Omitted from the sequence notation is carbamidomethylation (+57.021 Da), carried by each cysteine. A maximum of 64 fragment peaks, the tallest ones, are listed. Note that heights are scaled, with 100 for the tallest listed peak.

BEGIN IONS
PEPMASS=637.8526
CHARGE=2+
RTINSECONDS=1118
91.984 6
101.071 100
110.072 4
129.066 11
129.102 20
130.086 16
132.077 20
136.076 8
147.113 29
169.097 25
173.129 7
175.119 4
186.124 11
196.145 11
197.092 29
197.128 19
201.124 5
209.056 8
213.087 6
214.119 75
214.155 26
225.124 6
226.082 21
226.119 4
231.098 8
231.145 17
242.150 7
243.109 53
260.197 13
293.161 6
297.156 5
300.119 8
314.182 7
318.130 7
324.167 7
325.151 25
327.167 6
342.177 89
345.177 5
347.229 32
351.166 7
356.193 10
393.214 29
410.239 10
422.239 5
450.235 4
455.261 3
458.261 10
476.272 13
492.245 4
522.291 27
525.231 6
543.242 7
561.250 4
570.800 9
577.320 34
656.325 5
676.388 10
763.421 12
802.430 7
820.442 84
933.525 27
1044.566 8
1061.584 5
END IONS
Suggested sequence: VNQIGSVTESIK (prob. 0.99)
Modifications: none
Monoisotopic mass: 1273.6878 Da
Error: +2.2 ppm
Intensity explained: 75%
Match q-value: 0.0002
Neutral mass: 1273.691 Da
Ions assigned: 101.071 is immonium Q | 129.102 is y1-H2O | 130.086 is y1-NH3 | 147.113 is y1 | 173.129 is internal VT-CO | 186.124 is a2 | 197.092 is b2-NH3 | 201.124 is internal VT | 213.087 is internal TE-H2O | 214.119 is b2 | 214.155 is internal QI-CO | 231.098 is internal TE | 242.150 is internal QI | 243.109 is internal NQ | 260.197 is y2 | 300.119 is internal TES-H2O | 314.182 is a3 | 318.130 is internal TES | 324.167 is b3-H2O | 325.151 is b3-NH3 | 342.177 is b3 | 345.177 is internal GSVT | 347.229 is y3 | 356.193 is internal NQI | 455.261 is b4 | 458.261 is y4-H2O | 476.272 is y4 | 522.291 is y10-H2O²⁺ | 577.320 is y5 | 676.388 is y6 | 763.421 is y7 | 802.430 is y8-H2O | 820.442 is y8 | 933.525 is y9 | 1044.566 is y10-NH3 | 1061.584 is y10

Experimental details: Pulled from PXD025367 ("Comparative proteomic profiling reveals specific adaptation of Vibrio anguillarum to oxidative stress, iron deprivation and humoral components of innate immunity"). Cultures in LB with 2% salt (LBs20) at 25°C harvested at several OD600 values or grown in M9va with salmon serum; pellet and secretome separated, bead homogenization, TCA precipitation, trypsin digestion, nanoLC-MS/MS on Ultimate 3000 with Q Exactive. Digestion: trypsin. Instrument: Q Exactive; fragmentation: HCD.